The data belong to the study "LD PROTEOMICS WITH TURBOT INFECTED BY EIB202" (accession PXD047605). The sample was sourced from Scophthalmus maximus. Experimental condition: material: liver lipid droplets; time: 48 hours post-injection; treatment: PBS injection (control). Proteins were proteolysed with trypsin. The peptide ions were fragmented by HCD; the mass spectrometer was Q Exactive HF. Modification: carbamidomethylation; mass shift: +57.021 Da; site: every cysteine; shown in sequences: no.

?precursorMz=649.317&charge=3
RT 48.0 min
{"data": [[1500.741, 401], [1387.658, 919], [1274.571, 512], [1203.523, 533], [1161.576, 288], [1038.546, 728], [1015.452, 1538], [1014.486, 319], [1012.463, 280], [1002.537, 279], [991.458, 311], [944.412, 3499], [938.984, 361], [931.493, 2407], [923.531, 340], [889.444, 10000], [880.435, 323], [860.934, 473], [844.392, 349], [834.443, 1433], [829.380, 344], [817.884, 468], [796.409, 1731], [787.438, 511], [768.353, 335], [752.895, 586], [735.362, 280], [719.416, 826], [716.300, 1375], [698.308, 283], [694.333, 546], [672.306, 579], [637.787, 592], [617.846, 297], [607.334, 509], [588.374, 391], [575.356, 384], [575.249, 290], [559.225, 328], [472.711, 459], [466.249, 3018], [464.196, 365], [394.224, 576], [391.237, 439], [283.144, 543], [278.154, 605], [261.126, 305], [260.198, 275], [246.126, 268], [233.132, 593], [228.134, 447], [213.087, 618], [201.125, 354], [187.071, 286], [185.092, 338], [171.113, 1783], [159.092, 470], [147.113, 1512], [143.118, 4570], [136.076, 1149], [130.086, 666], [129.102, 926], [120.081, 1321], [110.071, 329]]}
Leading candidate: WREEDLDAPDMTNIIK (confident)
Chemical formula: C84H132N22O29S
Theoretical neutral mass: 1944.9251 Da
Backbone bonds with an ion: 10 of 15
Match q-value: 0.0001
Precursor neutral mass: 1944.929 Da
Residues the ladder does not order: R2-D5, T12-I14
Ion assignments: 129.102 (y_1-H2O), 130.086 (y_1-NH3), 147.113 (y_1), 159.092 (W immonium), 260.198 (y_2), 464.196 (b_7-NH3^2+), 466.249 (y_8^2+), 472.711 (b_7^2+), 588.374 (y_5), 672.306 (int(PDMTNI)), 716.300 (b_5), 719.416 (y_6), 829.380 (b_6), 834.443 (y_7), 880.435 (y_15^2+), 931.493 (y_8), 944.412 (b_7), 1002.537 (y_9), 1015.452 (b_8)